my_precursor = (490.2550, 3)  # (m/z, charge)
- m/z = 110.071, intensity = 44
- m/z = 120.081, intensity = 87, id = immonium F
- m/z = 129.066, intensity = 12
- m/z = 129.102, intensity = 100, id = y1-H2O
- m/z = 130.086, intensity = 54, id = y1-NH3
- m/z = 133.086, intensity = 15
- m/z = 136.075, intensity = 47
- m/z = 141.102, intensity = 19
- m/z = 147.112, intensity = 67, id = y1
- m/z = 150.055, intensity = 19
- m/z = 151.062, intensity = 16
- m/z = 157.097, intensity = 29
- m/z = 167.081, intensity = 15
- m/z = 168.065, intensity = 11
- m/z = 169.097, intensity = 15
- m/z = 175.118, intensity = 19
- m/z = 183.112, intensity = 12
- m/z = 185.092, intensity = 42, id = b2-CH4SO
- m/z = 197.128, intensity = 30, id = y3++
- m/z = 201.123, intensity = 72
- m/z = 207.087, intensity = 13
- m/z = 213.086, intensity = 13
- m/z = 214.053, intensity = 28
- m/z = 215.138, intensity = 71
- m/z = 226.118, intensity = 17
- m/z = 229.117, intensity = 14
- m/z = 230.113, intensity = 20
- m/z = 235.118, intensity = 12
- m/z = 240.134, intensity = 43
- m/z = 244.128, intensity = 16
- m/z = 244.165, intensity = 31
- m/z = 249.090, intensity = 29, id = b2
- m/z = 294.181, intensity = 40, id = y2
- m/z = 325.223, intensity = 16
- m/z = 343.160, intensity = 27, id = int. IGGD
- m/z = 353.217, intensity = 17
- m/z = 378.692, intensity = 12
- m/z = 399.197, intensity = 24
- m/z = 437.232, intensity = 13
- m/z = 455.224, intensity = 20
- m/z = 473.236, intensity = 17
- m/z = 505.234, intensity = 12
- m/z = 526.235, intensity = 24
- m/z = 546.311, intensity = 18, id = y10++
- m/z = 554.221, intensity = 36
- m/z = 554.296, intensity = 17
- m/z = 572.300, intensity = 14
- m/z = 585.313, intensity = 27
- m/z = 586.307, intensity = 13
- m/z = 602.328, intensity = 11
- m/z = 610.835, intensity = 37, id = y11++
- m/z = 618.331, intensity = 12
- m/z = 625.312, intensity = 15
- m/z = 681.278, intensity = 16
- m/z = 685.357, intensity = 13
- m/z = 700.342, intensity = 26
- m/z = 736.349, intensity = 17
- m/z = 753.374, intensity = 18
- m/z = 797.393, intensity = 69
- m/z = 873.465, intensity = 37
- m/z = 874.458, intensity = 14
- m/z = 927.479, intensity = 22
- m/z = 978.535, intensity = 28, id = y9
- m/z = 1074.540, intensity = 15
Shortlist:
1) TM(+15.99)EIGGDRVTVFK (confidence 99%)
Share of listed intensity explained: 32%
Backbone bonds with an ion: 6 of 12
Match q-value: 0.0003
From protein: T-complex protein 1 subunit theta (CCT8, P47079)
Residues: 360-372
Observed mass: 1467.743 Da

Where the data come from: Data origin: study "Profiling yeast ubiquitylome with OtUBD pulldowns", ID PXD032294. The analysed material came from Saccharomyces cerevisiae. Recorded for this sample: material: whole cell lysate, affinity pulldown eluate; medium: YPD; time: mid-exponential phase. The sample was digested using trypsin. Which instrument? Q Exactive.